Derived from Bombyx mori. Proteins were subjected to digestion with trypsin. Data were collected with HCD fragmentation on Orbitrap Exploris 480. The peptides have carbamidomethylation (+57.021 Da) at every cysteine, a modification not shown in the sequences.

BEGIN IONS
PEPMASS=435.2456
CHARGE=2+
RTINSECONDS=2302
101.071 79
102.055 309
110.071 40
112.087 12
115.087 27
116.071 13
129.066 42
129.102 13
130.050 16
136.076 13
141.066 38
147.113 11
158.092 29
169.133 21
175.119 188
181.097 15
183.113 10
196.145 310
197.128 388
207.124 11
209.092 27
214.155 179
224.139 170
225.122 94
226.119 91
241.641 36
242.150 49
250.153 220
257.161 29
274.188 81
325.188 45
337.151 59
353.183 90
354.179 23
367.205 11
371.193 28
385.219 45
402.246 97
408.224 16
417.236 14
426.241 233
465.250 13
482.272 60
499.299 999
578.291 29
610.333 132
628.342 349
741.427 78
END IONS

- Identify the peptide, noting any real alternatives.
  #1 QLEPQVR, probability 0.99

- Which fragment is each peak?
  {"a(1)": 101.071, "Imm-E": 102.055, "Imm-R-NH3": 112.087, "y(1)-NH3": 158.092, "y(1)": 175.119, "a(2)": 214.155, "b(2)-H2O": 224.139, "b(2)-NH3": 225.122, "int. PQ": 226.119, "y(4)-NH3++": 241.641, "b(2)": 242.150, "y(4)++": 250.153, "y(2)-NH3": 257.161, "y(2)": 274.188, "int. PQV": 325.188, "b(3)-H2O": 353.183, "b(3)": 371.193, "y(3)-NH3": 385.219, "y(3)": 402.246, "precursor-H2O++": 426.241, "y(4)-NH3": 482.272, "y(4)": 499.299, "b(5)-H2O": 578.291, "y(5)-H2O": 610.333, "y(5)": 628.342, "y(6)": 741.427}

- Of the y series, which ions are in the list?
  y1, y2, y3, y4, y5 and y6.

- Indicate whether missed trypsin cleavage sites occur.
  None were missed.

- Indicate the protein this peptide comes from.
  Apolipophorins (A0A8R2AHC4), residues 2499 to 2505 (not unique: other genes encoding it, 2).